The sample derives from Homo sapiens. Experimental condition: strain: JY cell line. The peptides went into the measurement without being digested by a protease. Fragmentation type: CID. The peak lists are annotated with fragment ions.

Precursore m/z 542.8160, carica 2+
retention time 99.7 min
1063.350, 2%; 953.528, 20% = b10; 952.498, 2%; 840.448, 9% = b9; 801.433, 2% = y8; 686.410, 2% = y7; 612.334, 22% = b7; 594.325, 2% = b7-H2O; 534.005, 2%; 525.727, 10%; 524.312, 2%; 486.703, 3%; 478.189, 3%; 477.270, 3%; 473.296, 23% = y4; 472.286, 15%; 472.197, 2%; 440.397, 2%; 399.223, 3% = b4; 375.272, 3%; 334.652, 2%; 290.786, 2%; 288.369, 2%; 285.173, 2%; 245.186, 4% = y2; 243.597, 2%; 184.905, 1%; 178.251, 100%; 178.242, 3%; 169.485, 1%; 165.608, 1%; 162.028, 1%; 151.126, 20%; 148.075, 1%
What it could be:
* GLLDGGVDILL - 99%
Molecular formula: C49H85N11O16 | Calculated monoisotopic mass: 1083.6176 Da | Precursor mass error: -0.1 ppm | Bond coverage: 5 of 10 | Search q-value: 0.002 | Protein: Methionine synthase (MTR, Q99707) | Residues: 182-192 | Taxon: Homo sapiens